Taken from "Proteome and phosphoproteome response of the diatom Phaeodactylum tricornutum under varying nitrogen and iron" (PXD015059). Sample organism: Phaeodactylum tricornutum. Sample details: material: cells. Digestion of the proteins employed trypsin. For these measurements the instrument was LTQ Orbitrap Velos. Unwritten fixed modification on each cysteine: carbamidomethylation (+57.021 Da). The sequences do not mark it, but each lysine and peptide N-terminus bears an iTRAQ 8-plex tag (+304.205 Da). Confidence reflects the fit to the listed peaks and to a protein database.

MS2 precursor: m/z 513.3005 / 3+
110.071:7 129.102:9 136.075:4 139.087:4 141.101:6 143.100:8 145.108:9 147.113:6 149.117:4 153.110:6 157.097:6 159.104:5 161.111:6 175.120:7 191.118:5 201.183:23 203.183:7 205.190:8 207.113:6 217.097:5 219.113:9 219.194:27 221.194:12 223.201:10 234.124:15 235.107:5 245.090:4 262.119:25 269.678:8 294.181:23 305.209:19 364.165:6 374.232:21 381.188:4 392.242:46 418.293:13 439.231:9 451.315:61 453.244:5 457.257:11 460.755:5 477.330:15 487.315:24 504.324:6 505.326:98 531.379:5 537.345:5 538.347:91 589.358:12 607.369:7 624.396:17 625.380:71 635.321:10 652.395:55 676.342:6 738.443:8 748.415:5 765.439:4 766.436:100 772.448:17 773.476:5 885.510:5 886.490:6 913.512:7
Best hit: SLFNFSSK
Est. probability: 99%
Mods: only the fixed ones | Formula: C57[13C]14H112N16[15N]2O19 | Mass error: +2.3 ppm | Matched intensity: 67% | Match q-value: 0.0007 | Source protein: RNA helicase (PHATRDRAFT_21388, B7G2L8) | Order taken from the database: none
Peaks accounted for: 207.113: int(FS-CO) | 217.097: int(FS-H2O) | 234.124: int(FN-CO) | 235.107: int(FS) | 262.119: int(FN) | 269.678: y2 2+ | 305.209: whole tag | 392.242: b1 | 451.315: y1 | 477.330: a2 | 487.315: b2-H2O | 505.326: b2 | 538.347: y2 | 607.369: y3-H2O | 624.396: a3 | 625.380: y3 | 652.395: b3 | 738.443: a4 | 766.436: b4 | 772.448: y4 | 885.510: a5 | 886.490: y5 | 913.512: b5